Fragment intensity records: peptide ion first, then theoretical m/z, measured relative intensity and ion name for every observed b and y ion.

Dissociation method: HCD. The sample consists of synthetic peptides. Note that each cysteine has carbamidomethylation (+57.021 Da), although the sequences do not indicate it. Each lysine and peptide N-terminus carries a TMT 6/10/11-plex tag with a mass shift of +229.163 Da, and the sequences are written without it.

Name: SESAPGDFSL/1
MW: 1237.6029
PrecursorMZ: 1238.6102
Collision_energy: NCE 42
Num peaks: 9
219.134 5 y2
317.202 40 b1
446.245 100 b2
533.277 80 b3
604.314 16 b4
635.304 1 y6
701.367 1 b5
758.388 2 b6
873.415 7 b7

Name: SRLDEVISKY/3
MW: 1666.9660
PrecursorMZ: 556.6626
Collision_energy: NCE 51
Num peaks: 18
182.081 1 y1
237.155 28 b2^2
317.202 10 b1
351.211 100 b4^2
415.732 30 b5^2
465.266 6 b6^2
473.303 11 b2
521.808 2 b7^2
539.339 14 y2
586.387 6 b3
626.371 26 y3
701.414 42 b4
739.455 10 y4
830.457 29 b5
838.524 3 y5
929.525 8 b6
967.566 2 y6
1129.641 3 b8

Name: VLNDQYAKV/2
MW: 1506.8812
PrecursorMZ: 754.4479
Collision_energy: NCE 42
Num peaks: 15
329.239 100 b1
442.323 34 b2
475.344 35 y2
546.381 40 y3
556.366 21 b3
671.393 89 b4
695.908 10 b8^2
709.445 26 y4
799.451 41 b5
837.503 28 y5
952.530 13 y6
962.514 23 b6
1033.552 20 b7
1066.573 16 y7
1179.657 21 y8

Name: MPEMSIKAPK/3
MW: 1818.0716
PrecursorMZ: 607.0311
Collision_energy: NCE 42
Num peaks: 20
237.168 1 y2^2
361.211 79 b1
376.276 30 y1
451.315 12 y4^2
458.263 3 b2
473.328 100 y2
507.857 7 y5^2
544.366 31 y3
551.373 9 y6^2
587.306 16 b3
616.894 12 y7^2
638.364 13 b7^2
673.882 6 b8^2
681.415 4 y8^2
718.347 7 b4
729.941 43 y9^2
805.379 11 b5
901.624 7 y4
918.463 5 b6
1014.708 1 y5

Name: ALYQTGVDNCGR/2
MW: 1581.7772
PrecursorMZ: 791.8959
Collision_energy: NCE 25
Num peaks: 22
175.119 7 y1
232.140 3 y2
301.207 35 b1
392.171 3 y3
414.291 36 b2
506.214 100 y4
577.355 26 b3
621.241 9 y5
705.413 24 b4
720.309 2 y6
777.331 17 y7
806.461 15 b5
863.482 8 b6
878.378 19 y8
962.551 14 b7
1006.437 17 y9
1077.578 64 b8
1169.500 31 y10
1191.621 6 b9
1282.584 25 y11
1351.651 2 b10
1408.673 5 b11